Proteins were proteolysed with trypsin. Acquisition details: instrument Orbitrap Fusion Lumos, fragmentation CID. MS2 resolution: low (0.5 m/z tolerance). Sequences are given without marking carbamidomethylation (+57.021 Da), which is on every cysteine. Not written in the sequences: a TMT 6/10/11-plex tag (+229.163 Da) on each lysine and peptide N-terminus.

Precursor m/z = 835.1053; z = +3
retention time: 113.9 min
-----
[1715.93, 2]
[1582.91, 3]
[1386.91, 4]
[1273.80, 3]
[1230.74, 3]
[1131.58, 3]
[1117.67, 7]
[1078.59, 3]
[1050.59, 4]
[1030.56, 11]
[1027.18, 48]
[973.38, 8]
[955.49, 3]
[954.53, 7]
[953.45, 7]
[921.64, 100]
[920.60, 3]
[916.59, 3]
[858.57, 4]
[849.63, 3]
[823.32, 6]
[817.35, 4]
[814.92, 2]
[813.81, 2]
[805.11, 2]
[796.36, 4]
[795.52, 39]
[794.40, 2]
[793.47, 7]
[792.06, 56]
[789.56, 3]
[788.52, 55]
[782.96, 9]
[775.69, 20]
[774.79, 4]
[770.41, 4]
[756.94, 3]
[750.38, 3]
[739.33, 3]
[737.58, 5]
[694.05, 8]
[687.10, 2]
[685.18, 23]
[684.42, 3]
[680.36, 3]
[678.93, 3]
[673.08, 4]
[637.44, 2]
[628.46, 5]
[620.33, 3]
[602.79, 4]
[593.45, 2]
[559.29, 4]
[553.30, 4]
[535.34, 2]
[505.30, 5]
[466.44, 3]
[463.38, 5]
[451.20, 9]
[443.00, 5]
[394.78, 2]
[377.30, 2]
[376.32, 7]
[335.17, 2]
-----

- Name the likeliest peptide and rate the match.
  TVYSLQPPSALSGGQPADTQTR, 99%

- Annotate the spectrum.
  394.78 y7^2+
505.30 y4
559.29 y11^2+
593.45 b3
620.33 y5
680.36 b4
685.18 b11-18^2+
694.05 b11^2+
737.58 b12^2+
770.41 y7-18
775.69 b5-18
782.96 y16-18^2+
788.52 y7
789.56 y7 isotope
792.06 y16^2+
793.47 b5
794.40 b5 isotope
858.57 b15^2+
916.59 y8
921.64 b6
1030.56 y10
1050.59 b19^2+
1117.67 y11
1230.74 y12
1273.80 b10
1386.91 b11
1582.91 y16
1715.93 b15

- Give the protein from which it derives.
  Small kinetochore-associated protein (KNSTRN, Q9Y448), residues 85 to 106.

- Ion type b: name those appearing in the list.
  b3, b4, b5, b6, b10, b11, b12, b15 and b19.

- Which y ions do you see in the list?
  y4, y5, y7, y8, y10, y11, y12 and y16.